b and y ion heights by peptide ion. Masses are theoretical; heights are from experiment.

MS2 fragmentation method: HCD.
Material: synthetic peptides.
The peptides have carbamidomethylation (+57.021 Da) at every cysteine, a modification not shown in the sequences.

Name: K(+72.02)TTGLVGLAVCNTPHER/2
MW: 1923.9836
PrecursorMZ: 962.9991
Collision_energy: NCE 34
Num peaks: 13
175.119 460 y(1)
302.171 489 b(2)
304.162 91 y(2)
403.219 240 b(3)
460.240 288 b(4)
538.273 999 y(4)
573.324 312 b(5)
639.321 237 y(5)
672.393 162 b(6)
676.841 132 y(12)^2
753.364 245 y(6)
1253.606 392 y(11)
1522.779 249 y(14)

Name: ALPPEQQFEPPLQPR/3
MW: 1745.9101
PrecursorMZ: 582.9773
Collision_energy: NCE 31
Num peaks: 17
175.119 999 y(1)
185.128 591 b(2)
257.161 112 y(4)^2
272.172 441 y(2)
282.181 48 b(3)
305.687 497 y(5)^2
354.214 700 y(6)^2
400.230 209 y(3)
492.269 13 y(8)^2
610.367 797 y(5)
707.420 963 y(6)
764.394 136 b(7)
781.902 440 y(13)^2
836.462 389 y(7)
911.462 14 b(8)
983.531 61 y(8)
1040.505 153 b(9)

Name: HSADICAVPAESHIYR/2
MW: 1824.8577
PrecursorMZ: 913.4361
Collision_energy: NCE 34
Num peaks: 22
175.119 120 y(1)
225.098 354 b(2)
296.135 55 b(3)
338.182 74 y(2)
411.162 364 b(4)
451.266 59 y(3)
524.246 169 b(5)
588.325 47 y(4)
675.357 155 y(5)
684.277 96 b(6)
755.314 162 b(7)
804.400 39 y(6)
826.380 111 b(15)^2
854.383 179 b(8)
972.490 999 y(8)
1071.558 218 y(9)
1142.595 188 y(10)
1302.626 417 y(11)
1415.710 196 y(12)
1530.737 161 y(13)
1601.774 260 y(14)
1688.806 156 y(15)

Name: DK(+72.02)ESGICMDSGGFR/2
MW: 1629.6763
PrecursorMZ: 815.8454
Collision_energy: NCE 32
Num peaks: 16
175.119 814 y(1)
316.150 999 b(2)
379.209 36 y(3)
385.169 21 y(7)^2
436.230 169 y(4)
445.193 768 b(3)
523.262 672 y(5)
532.225 15 b(4)
589.246 146 b(5)
638.289 296 y(6)
702.330 166 b(6)
728.790 8 b(13)^2
769.330 351 y(7)
1099.466 374 y(10)
1108.429 8 b(9)
1315.541 19 y(12)

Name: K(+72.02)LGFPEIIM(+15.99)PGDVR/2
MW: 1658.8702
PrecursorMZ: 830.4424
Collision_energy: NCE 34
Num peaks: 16
175.119 168 y(1)
274.187 694 y(2)
314.207 454 b(2)
371.229 911 b(3)
518.297 68 b(4)
543.289 243 y(5)
571.797 96 y(10)^2
690.324 123 y(6)
744.393 21 b(6)
803.408 152 y(7)
916.492 68 y(8)
1045.535 70 y(9)
1142.587 999 y(10)
1289.656 68 y(11)
1346.677 245 y(12)
1459.761 33 y(13)